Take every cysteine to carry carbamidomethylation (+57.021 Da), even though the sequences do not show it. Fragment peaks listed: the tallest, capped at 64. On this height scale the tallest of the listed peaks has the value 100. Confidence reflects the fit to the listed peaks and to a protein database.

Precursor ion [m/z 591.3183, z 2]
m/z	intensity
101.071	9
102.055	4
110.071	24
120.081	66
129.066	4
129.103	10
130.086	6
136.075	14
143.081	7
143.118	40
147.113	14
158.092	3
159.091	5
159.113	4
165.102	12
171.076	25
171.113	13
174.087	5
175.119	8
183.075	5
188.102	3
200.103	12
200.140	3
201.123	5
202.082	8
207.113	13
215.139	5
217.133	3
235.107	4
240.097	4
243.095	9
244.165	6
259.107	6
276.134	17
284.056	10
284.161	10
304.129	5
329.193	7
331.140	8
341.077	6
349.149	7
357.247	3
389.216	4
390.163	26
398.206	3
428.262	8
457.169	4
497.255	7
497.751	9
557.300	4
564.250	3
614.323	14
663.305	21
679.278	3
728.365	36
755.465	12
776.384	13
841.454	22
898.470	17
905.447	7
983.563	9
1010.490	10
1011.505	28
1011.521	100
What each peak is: 175.12 y1 +R, 329.19 y3 +GP, 428.26 y4 +V, 557.30 y5 +E, 614.32 y6 +G, 728.37 y7 +N, 841.45 y8 +L, 898.47 y9 +G, 1011.52 y10 +P(ox), 171.11 b2 +GL, 284.16 b3 +P(ox), 158.09 y1-NH3, 497.26 y10-H2O++, 497.75 y10-NH3++, 143.12 a2, 398.21 int. P(ox)GLN, 102.06 E immonium
Match: GLP(ox)GLNGEVGPR
ID confidence: 0.90
Elemental formula: C50H84N16O17
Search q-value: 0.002
Source protein: Collagen alpha-2(VIII) chain isoform X1 (col8a2, A0AC58HZA0)
Taxon: Danio rerio
Measured neutral mass: 1180.622 Da
Residues the ladder does not order: G1-L2, G10-P11

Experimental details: Organism(s): Danio rerio. Sample conditions: material: larval heads. The proteins had been digested by trypsin. Instrument: Q Exactive. Where isotope peaks gave a fragment's charge, it was converted to its singly charged m/z.